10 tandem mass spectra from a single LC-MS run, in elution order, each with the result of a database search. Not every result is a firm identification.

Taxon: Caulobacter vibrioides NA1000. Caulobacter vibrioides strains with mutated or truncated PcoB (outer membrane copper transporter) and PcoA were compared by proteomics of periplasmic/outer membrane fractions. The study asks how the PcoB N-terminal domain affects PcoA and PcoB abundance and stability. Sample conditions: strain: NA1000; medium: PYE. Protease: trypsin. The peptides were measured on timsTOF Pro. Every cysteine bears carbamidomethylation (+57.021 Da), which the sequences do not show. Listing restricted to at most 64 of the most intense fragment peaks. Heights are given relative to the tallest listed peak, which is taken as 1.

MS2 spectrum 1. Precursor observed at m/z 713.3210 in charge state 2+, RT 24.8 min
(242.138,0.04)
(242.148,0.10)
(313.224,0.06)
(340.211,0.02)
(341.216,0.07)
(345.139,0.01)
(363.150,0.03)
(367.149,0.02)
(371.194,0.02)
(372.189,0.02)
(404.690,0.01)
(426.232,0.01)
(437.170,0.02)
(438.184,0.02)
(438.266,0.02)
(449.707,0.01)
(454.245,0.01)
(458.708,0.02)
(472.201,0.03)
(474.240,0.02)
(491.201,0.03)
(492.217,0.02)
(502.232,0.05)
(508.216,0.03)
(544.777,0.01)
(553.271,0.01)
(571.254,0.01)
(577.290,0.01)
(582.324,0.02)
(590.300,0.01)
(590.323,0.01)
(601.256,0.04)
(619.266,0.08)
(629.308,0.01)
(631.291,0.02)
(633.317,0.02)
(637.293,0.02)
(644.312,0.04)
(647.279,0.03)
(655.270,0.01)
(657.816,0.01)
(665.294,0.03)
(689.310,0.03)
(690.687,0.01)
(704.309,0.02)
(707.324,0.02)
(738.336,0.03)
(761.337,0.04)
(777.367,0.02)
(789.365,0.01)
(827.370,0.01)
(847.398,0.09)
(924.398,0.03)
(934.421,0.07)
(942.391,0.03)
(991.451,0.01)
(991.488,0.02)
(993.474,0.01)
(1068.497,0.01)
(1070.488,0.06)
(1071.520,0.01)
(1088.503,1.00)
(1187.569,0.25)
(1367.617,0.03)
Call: LGEAMYAAQQGSAE
Assignment confidence: strong, 90%
Molecular formula: C59H92N16O23S; Matched intensity: 15%; Bond coverage: 6 of 13; Source protein: Chaperone protein DnaK (dnaK, P20442); Residues: 593-606; Species: Caulobacter vibrioides; Peptide ends: one end was not made by the enzyme; Residues the ladder does not order: L1-A4, G11-E14
Peak identities:
619.266,y6+
502.232,b5+
761.337,y8+
601.256,y6-H2O+
924.398,y9+
647.279,b6-H2O+
491.201,y5+
363.150,y4+
665.294,b6+
371.194,b4+
474.240,a5+
704.309,prec-H2O++
345.139,y4-H2O+
789.365,b8-H2O+

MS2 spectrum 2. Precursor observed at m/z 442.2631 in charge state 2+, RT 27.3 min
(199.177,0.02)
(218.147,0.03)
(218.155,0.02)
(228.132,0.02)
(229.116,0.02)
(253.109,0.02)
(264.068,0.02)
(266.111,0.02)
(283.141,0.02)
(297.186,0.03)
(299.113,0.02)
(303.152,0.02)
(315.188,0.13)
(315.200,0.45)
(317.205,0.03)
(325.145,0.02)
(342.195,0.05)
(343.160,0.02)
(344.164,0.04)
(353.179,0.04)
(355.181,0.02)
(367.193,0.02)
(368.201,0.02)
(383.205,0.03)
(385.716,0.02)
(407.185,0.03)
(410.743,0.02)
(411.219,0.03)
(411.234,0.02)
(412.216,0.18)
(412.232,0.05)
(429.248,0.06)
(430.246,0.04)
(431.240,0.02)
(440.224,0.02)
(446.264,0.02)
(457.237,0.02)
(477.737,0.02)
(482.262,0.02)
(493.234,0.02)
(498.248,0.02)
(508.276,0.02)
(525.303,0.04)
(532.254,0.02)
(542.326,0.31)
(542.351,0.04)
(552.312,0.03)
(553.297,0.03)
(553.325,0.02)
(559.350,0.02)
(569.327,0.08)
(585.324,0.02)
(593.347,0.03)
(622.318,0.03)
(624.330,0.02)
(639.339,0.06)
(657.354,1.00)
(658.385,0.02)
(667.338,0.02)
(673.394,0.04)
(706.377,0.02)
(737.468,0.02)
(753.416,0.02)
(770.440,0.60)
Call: ILDINPAK
Assignment confidence: very strong, 99%
Molecular formula: C40H70N10O12; Matched intensity: 71%; Bond coverage: 6 of 7; Source protein: Fructose-1,6-bisphosphatase class 1 (fbp, Q9A8G9); Residues: 304-311; Species: Caulobacter vibrioides; Peptide ends: one end was not made by the enzyme; Residues the ladder does not order: A7-K8
Peak identities:
657.354,y6+
770.440,y7+
315.200,y3+
542.326,y5+
412.216,y4-NH3+
569.327,b5+
429.248,y4+
639.339,y6-H2O+
525.303,y5-NH3+
218.147,y2+
552.312,b5-NH3+
411.234,y4-H2O+
283.141,int. NPA
343.160,int. DIN
229.116,int. LD
228.132,int. IN
753.416,y7-NH3+
199.177,a2+

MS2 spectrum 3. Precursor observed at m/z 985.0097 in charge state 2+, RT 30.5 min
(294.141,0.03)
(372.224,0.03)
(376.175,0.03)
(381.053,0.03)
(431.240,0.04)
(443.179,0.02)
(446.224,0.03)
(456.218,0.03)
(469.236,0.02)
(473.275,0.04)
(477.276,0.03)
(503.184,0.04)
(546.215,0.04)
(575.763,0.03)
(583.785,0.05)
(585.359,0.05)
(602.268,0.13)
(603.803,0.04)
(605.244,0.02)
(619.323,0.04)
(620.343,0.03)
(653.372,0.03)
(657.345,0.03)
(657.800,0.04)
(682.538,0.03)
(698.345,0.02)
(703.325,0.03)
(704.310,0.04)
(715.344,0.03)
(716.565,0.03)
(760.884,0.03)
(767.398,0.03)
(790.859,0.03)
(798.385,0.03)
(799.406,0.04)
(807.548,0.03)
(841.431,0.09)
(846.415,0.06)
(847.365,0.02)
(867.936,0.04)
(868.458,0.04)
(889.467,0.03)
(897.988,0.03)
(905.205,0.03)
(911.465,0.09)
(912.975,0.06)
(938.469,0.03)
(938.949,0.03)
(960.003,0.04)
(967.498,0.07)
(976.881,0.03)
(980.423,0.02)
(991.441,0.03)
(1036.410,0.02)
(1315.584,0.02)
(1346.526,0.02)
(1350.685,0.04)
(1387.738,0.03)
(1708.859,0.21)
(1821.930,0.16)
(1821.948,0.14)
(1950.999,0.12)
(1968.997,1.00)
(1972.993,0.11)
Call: AKPGDLANNGNGQISTGIIE
Assignment confidence: moderate, 80%
Alternatives: anything else (very weak, 20%)
Peak identities:
1968.997,prec+
1708.859,b18+
1821.948,b19+
911.465,b19++
846.415,b18-NH3++
619.323,y6+
1350.685,b14+
431.240,y4+
653.372,b7+
767.398,b8+
760.884,b16-H2O++
798.385,b17++
938.469,b10+
469.236,b5+

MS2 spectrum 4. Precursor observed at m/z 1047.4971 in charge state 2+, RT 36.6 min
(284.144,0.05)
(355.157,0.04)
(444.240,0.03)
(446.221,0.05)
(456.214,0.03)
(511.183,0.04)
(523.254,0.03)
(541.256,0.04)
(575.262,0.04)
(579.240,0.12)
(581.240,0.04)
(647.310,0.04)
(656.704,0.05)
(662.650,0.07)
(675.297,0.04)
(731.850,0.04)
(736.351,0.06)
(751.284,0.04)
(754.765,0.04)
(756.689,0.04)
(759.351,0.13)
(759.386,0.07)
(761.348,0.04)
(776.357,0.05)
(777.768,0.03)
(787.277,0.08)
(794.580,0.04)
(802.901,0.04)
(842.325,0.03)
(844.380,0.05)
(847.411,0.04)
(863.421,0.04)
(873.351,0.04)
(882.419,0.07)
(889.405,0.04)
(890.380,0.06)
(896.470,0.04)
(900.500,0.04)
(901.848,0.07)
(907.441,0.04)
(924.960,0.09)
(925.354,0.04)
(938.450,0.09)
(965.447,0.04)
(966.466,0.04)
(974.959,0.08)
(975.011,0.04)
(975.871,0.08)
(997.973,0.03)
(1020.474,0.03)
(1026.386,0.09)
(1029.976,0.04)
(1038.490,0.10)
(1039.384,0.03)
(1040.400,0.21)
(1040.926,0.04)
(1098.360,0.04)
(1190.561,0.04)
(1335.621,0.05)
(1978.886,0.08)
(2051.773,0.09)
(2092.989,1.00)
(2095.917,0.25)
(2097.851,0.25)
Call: VSDGISSEDIGKFPSENIAE
Assignment confidence: strong, 85%
Alternatives: anything else (very weak, 15%)
Molecular formula: C89H140N22O36; Matched intensity: 14%; Bond coverage: 6 of 19; Source protein: TonB-dependent receptor (CCNA_00573, A0A0H3C423); Residues: 102-121; Species: Caulobacter vibrioides; Peptide ends: one end was not made by the enzyme; Residues the ladder does not order: S2-D9, I10-F13, P14-S15, N17-I18, A19-E20
Peak identities:
759.351,y7+
1038.490,prec-H2O++
938.450,b18++
890.380,b9+
1335.621,b13+
446.221,y4+
575.262,y5+
889.405,y8-NH3+
541.256,b6-H2O+
965.447,b19-NH3++
997.973,y19++

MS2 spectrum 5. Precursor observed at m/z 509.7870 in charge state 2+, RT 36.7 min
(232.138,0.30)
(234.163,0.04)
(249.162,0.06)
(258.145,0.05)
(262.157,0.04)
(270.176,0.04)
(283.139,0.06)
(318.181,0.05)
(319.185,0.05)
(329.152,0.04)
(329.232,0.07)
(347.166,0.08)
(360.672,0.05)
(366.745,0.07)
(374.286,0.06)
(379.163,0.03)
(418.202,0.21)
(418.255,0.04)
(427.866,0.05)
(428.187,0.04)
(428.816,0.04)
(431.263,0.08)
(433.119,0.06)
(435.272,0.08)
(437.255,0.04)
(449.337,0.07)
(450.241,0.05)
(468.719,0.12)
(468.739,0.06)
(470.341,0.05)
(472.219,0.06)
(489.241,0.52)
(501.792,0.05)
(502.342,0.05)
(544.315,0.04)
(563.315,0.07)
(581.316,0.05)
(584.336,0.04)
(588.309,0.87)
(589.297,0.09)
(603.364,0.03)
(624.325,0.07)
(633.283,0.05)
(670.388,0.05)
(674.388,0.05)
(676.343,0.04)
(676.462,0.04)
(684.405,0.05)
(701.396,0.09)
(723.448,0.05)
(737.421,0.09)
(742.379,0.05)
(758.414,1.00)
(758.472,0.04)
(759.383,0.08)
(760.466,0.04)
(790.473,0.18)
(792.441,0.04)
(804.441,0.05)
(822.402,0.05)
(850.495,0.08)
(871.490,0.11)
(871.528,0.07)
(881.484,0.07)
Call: FLGLVAAN(deam)GR
Assignment confidence: very strong, 99%
Molecular formula: C46H75N13O13; Matched intensity: 53%; Bond coverage: 8 of 9; Source protein: ATP synthase subunit delta (atpH, B8H5I3); Residues: 82-91; Species: Caulobacter vibrioides; Residues the ladder does not order: G9-R10
Peak identities:
758.414,y8+
588.309,y6+
489.241,y5+
232.138,y2+
418.202,y4+
871.490,y9+
701.396,y7+
431.263,b4+
347.166,y3+
472.219,y5-NH3+
318.181,b3+

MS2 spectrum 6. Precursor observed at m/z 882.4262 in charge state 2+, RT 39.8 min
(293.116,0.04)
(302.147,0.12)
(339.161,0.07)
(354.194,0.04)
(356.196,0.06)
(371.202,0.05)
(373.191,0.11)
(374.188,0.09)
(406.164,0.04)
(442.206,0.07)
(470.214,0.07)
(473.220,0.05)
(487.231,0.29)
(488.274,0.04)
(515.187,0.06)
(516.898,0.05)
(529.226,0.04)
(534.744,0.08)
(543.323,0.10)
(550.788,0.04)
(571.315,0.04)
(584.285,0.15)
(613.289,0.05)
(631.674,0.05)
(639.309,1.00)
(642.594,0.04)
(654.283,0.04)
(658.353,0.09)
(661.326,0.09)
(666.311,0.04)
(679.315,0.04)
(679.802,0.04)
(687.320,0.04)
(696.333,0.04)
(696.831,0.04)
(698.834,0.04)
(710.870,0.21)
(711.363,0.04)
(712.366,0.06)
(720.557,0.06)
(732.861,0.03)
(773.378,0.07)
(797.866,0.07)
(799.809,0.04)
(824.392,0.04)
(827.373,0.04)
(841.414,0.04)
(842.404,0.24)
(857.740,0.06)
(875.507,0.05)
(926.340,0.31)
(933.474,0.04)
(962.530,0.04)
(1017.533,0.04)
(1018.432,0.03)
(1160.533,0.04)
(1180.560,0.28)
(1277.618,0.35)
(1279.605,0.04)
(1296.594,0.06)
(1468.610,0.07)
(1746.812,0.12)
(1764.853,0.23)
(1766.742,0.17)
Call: AVMANPPYFDDPSALR
Assignment confidence: strong, 90%
Molecular formula: C79H118N20O24S; Matched intensity: 42%; Bond coverage: 6 of 15; Source protein: Methyltransferase (CCNA_02199, A0A0H3C9T1); Residues: 116-131; Species: Caulobacter vibrioides; Peptide ends: one end was not made by the enzyme; Residues the ladder does not order: A1-A4, P7-F9, P12-R16
Peak identities:
639.309,y11++
1277.618,y11+
487.231,b5+
1180.560,y10+
584.285,b6+
373.191,b4+
543.323,y5+
658.353,y6+
773.378,y7+
687.320,y12-H2O++
696.831,y12++ iso1
827.373,b8-NH3+
696.333,y12++

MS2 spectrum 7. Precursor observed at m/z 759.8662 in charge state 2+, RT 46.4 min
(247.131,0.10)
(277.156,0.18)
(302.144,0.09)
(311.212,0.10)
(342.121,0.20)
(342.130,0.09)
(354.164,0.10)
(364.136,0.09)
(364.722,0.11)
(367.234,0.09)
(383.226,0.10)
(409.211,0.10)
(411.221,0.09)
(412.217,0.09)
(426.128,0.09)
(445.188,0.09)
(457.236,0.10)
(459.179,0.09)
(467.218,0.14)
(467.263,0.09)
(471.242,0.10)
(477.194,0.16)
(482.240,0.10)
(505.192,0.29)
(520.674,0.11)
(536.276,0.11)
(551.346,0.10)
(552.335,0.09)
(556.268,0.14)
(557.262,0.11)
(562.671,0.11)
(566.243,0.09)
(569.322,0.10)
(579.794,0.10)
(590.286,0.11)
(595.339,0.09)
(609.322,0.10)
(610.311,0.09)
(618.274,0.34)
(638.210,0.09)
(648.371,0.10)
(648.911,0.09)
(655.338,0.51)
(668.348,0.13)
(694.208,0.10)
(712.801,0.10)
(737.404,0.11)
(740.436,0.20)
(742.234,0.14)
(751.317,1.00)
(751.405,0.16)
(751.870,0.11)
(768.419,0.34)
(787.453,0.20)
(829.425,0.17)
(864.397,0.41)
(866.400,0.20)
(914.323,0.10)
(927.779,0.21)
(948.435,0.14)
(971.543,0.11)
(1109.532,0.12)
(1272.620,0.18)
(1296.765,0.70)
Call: AQLDGAVLPDEYLD
Assignment confidence: moderate, 80%
Alternatives: anything else (very weak, 20%)
Peak identities:
751.317,y6+
655.338,b7+
864.397,y7+
768.419,b8+
618.274,int. PDEYL
505.192,int. PDEY
1272.620,b12+
751.405,b8-NH3+
467.218,b5-H2O+
556.268,b6+
1109.532,b11+
247.131,y2+
342.130,int. PDE

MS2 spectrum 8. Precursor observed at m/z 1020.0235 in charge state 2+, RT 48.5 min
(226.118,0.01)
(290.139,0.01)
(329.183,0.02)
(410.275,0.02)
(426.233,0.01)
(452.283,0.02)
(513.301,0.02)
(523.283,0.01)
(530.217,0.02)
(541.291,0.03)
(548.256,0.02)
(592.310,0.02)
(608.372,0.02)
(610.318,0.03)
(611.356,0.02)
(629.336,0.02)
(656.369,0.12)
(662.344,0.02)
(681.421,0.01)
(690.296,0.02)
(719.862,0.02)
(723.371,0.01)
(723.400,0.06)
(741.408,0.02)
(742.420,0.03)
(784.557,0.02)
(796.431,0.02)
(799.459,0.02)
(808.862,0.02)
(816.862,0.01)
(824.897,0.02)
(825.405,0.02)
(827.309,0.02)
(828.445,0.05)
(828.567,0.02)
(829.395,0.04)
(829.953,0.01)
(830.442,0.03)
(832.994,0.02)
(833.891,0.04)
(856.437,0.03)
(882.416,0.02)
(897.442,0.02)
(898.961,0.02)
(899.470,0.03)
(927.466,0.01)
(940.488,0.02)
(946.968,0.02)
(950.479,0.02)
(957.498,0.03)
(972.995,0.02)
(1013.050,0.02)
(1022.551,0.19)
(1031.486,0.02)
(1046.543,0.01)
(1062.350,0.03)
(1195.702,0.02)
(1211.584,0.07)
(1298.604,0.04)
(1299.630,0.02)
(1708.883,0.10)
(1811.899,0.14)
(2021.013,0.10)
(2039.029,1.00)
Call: AATSPLSLSPDDLDPAAIER
Assignment confidence: strong, 85%
Alternatives: anything else (very weak, 15%)
Molecular formula: C87H143N23O33; Matched intensity: 54%; Bond coverage: 5 of 19; Source protein: Elongation factor Ts (tsf, B8GWS2); Residues: 197-216; Species: Caulobacter vibrioides; Peptide ends: one end was not made by the enzyme; Residues the ladder does not order: A1-S4, P5-L6, S7-L8, P10-D14, P15-R20
Peak identities:
2039.029,prec+
656.369,y6+
1708.883,y16+
1211.584,y11+
723.400,b8-H2O+
828.445,b9+
1298.604,y12+
541.291,b6+
610.318,b7-H2O+
513.301,a6+
741.408,b8+
226.118,b3-H2O+
523.283,b6-H2O+

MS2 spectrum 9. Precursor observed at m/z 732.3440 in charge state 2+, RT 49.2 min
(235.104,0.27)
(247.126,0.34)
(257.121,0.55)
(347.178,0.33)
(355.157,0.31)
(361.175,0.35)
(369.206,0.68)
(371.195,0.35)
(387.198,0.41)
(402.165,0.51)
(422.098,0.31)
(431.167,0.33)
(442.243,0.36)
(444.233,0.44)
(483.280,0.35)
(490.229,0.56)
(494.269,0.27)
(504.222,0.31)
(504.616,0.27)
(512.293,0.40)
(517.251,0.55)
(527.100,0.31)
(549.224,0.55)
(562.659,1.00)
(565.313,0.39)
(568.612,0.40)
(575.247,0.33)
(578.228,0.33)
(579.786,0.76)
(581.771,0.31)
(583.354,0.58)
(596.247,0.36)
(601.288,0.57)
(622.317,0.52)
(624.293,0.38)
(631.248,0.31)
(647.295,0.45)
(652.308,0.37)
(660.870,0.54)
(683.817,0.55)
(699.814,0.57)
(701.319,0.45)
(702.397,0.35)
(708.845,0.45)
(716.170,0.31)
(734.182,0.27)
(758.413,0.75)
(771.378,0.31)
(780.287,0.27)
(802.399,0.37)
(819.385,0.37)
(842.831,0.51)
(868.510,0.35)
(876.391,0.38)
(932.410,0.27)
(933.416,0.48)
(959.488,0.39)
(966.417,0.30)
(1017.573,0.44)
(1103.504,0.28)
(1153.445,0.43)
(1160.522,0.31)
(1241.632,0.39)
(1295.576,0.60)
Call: DSPMFQGLAGVGGVE
Assignment confidence: moderate, 80%
Alternatives: anything else (very weak, 20%)
Peak identities:
758.413,y9+
876.391,b8+
361.175,y4+
247.126,y2+
431.167,b4+
578.228,b5+
1160.522,b12+
1103.504,b11+

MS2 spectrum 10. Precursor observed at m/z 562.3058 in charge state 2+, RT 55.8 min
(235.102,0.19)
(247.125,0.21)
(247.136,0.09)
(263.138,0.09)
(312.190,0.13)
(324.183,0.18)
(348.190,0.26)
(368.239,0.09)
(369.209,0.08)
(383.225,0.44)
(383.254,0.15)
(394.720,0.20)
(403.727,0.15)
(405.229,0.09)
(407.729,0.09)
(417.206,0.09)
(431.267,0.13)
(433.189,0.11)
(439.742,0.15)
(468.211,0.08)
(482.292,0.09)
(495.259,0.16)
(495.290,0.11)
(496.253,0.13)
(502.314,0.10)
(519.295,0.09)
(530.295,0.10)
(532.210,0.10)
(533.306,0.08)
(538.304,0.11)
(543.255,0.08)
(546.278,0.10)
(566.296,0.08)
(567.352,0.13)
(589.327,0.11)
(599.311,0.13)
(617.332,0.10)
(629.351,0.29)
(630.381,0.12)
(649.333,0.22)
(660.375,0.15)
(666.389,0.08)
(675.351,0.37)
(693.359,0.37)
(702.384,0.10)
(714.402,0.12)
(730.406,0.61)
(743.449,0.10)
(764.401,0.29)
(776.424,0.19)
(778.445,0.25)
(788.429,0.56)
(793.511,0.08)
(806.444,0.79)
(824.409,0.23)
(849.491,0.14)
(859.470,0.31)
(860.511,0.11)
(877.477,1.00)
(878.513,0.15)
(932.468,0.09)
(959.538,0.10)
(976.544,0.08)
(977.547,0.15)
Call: YAIFPTLAVE
Assignment confidence: very strong, 99%
Molecular formula: C55H82N10O15; Matched intensity: 46%; Bond coverage: 6 of 9; Source protein: Ferrichrome-iron receptor (CCNA_01856, A0A0H3C999); Residues: 262-271; Species: Caulobacter vibrioides; Peptide ends: one end was not made by the enzyme; Residues the ladder does not order: Y1-I3, P5-T6
Peak identities:
877.477,b8+
806.444,b7+
788.429,b7-H2O+
383.225,int. PTLA
693.359,b6+
675.351,b6-H2O+
859.470,b8-H2O+
629.351,y6+
348.190,b3+
778.445,a7+
247.125,y2+
776.424,y7+
495.259,b4+
312.190,int. PTL
976.544,b9+